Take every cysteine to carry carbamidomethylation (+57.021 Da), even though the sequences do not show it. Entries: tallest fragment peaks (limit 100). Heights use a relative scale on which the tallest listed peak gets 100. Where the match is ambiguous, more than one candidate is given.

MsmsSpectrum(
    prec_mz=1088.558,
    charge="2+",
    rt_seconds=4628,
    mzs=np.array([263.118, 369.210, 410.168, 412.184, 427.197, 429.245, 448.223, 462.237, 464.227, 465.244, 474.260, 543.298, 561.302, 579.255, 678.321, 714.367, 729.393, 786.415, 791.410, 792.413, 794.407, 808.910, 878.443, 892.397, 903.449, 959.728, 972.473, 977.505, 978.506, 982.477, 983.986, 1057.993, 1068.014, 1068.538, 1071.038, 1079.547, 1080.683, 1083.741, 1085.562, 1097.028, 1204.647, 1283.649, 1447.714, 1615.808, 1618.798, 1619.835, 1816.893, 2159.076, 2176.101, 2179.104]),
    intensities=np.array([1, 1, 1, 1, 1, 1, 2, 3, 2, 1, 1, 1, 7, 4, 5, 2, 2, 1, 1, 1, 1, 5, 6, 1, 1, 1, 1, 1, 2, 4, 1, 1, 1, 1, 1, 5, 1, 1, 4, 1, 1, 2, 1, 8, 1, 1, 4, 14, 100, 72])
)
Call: LVFNSPAGDAINVSLVDMGTR (0.99)
Elemental formula: C94H154N26O31S
Monoisotopic mass: 2175.0994 Da
Explained intensity: 56%
Protein: L-arabinose isomerase (araA, A5FKW3)
Location: 381-401
Protein's organism: Flavobacterium johnsoniae
Residues the ladder does not order: L1-V2, N4-S5, P6-A7, D9-A10, M18-R21
Ion assignments:
412.184 → int. PAGDA
464.227 → y(4)
543.298 → b(5)-18
561.302 → b(5)
579.255 → y(5)
678.321 → y(6)
729.393 → b(7)
786.415 → b(8)
791.410 → y(7)
878.443 → y(8)
972.473 → b(10)
977.505 → y(9)
982.477 → y(19)^2+
1068.538 → b(11)-17
1079.547 → p-18^2+
1085.562 → b(11)
1204.647 → y(11)
1447.714 → y(14)
1615.808 → y(16)
1816.893 → y(18)
2176.101 → p

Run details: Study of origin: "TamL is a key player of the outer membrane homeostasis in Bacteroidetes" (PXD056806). Organism(s): Flavobacterium johnsoniae. Sample conditions: medium: CYE medium. The digest was prepared with trypsin. Measurements were performed with timsTOF Pro as the instrument.